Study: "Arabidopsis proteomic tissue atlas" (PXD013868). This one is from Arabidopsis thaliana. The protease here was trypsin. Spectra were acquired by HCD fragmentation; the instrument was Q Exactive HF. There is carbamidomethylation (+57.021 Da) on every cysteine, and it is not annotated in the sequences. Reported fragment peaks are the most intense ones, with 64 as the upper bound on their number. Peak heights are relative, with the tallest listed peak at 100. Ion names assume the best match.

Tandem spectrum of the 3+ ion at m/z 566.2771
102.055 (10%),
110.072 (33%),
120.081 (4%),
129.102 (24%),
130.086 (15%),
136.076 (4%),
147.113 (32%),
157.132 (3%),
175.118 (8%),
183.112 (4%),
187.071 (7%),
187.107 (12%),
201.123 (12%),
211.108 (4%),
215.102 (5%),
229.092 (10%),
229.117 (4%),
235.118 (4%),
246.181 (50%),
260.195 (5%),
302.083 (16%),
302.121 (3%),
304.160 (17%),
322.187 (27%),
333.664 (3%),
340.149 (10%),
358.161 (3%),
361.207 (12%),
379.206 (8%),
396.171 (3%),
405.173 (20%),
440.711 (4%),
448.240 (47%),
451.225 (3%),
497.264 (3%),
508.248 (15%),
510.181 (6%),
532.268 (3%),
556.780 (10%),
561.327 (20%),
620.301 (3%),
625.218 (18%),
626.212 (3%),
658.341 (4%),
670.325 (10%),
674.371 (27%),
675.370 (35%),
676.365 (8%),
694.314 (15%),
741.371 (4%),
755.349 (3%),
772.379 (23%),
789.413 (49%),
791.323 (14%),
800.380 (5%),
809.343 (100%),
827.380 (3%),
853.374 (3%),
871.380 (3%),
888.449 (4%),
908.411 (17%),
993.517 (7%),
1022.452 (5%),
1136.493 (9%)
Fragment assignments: y1 at 147.113, y2 at 246.181, y3 at 361.207, y4 at 448.240, y5 at 561.327, y6 at 675.370, y7 at 789.413, b3 at 322.187, b4 at 379.206, b5 at 508.248, b7 at 694.314, b8 at 809.343, b8^2 at 405.173, b9 at 908.411, b10 at 1022.452, b11 at 1136.493, y1-18 at 129.102, y1-17 at 130.086, y6-17 at 658.341, y7-17 at 772.379, b8-18 at 791.323, b8-18^2 at 396.171, a2 at 157.132, internal LS-18 at 183.112, internal GE at 187.071, internal DV-28 at 187.107, internal LS at 201.123, internal DV at 215.102, internal NN at 229.092, immonium E at 102.055, immonium H at 110.072
Leading candidate: ALHGEGEDVNNLSDVK (confident)
Modifications: none | Elemental formula: C70H113N21O28 | Mass error: +1.8 ppm | Explained intensity: 75% | Backbone bonds with an ion: 12 of 15 | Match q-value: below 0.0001 | Precursor neutral mass: 1695.809 Da